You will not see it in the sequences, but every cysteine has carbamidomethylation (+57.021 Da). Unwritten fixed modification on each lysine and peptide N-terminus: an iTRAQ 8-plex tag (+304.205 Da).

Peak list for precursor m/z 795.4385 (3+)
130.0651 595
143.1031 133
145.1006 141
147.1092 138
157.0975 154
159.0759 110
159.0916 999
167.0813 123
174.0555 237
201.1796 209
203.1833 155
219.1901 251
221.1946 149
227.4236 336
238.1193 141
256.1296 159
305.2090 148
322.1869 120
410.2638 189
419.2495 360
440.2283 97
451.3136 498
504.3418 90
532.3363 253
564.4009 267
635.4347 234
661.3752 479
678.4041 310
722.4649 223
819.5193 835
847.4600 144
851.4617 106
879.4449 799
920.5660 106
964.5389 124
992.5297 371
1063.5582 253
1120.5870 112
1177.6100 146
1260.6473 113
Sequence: NLEW(+31.99)IAGGTWTPSALK
Conf.: fairly high, 90%
Theoretical neutral mass: 2383.2997 Da
Precursor mass error: -2.5 ppm
Bonds covered: 14 of 15
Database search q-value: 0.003
Source protein: Collagen type VI alpha 2 chain (COL6A2, A0A8C2P5N3)
Taxon: Capra hircus
Measured neutral mass: 2383.294 Da
Residues the ladder does not order: T9-W10
Interpreted peaks:
159.08 GT internal
159.09 immonium W
238.12 PSA-H2O internal
256.13 PSA internal
305.21 intact tag
410.26 y5²⁺
419.25 b1
451.31 y1
504.34 a2
532.34 b2
564.40 y2
635.43 y3
661.38 b3
722.46 y4
819.52 y5
879.44 b4
920.57 y6
964.54 a5
992.53 b5
1063.56 b6
1120.59 b7
1177.61 b8
1260.65 b9-H2O

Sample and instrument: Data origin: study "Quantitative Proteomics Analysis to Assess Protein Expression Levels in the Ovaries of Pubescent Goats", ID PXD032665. This one is from Capra hircus. Sample conditions: strain: Anhui white goat; material: ovary; itraq mix: prepubertal and pubertal ovaries. The sample was digested using trypsin. What were the spectra measured on? Q Exactive HF.